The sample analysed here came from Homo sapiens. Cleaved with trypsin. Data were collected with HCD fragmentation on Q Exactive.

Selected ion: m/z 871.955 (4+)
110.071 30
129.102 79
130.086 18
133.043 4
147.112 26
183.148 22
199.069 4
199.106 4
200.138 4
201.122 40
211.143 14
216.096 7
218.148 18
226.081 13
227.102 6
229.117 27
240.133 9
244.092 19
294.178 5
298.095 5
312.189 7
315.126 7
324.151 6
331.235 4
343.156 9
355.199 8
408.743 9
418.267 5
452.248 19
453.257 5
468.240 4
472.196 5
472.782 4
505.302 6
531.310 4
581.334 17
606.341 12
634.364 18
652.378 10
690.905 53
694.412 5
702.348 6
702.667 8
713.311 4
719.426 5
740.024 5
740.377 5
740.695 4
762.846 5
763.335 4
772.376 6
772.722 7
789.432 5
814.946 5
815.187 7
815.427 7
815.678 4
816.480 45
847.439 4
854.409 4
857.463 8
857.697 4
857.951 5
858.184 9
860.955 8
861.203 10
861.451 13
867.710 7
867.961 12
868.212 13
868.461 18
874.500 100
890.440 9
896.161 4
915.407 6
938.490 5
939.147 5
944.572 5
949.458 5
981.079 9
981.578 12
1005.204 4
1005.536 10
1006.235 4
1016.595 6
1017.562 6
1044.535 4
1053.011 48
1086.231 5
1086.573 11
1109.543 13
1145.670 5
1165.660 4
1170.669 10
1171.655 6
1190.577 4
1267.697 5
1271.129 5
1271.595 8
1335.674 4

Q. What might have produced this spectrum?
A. VENEAEKDLQC(cam)HAPVRLDLPPEKPLTSSLAK
Estimated confidence: confident, 99%
Alternative assignments: none

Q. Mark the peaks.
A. [(110.07, "Imm-H"), (129.10, "y1-H2O"), (130.09, "y1-NH3"), (133.04, "Imm-C(cam)"), (147.11, "y1"), (183.15, "LP-CO internal"), (199.11, "PE-CO internal"), (200.14, "y2-H2O"), (201.12, "a2"), (211.14, "LP internal"), (216.10, "EN-CO internal"), (218.15, "y2"), (226.08, "EN-H2O internal"), (227.10, "PE internal"), (229.12, "b2"), (244.09, "EN internal"), (294.18, "PLT-H2O internal"), (298.10, "C(cam)H internal"), (312.19, "PLT internal"), (315.13, "NEA internal"), (324.15, "PPE internal"), (331.24, "y3"), (343.16, "b3"), (355.20, "PEK internal"), (408.74, "y8(2+)"), (418.27, "y4"), (452.25, "PPEK internal"), (472.20, "b4"), (472.78, "y9(2+)"), (505.30, "y5"), (581.33, "PVRLD internal"), (606.34, "y6"), (634.36, "y12(2+)"), (690.91, "y13(2+)"), (702.35, "b18(3+)"), (719.43, "y7"), (740.02, "b19(3+)"), (762.85, "b13(2+)"), (772.38, "b20(3+)"), (816.48, "y8"), (857.46, "y23(3+)"), (867.71, "p-NH3(4+)"), (867.96, "p-NH3(4+) M+1"), (868.21, "p-NH3(4+) M+2"), (868.46, "p-NH3(4+) M+3"), (874.50, "y16-NH3(2+)"), (890.44, "b23(3+)"), (915.41, "b8"), (944.57, "y9"), (981.08, "y18(2+)"), (981.58, "y18(2+) M+1"), (1005.20, "y27(3+)"), (1005.54, "y27(3+) M+1"), (1016.60, "y19(2+)"), (1053.01, "b18(2+)"), (1086.23, "y29(3+)"), (1086.57, "y29(3+) M+1"), (1109.54, "b19(2+)"), (1170.67, "y11"), (1267.70, "y12"), (1271.13, "b22(2+)")]

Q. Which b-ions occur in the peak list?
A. b2, b3, b4, b8, b13, b18, b19, b20, b22 and b23.

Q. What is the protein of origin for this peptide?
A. Bromodomain-containing protein 7 (BRD7, Q9NPI1), residues 97 to 127.

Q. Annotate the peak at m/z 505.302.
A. At m/z 505.302 the ion is y5, which denotes the last 5 residues (SSLAK), charge 1+.

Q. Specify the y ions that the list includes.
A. y1, y2, y3, y4, y5, y6, y7, y8, y9, y11, y12, y13, y18, y19, y23, y27 and y29.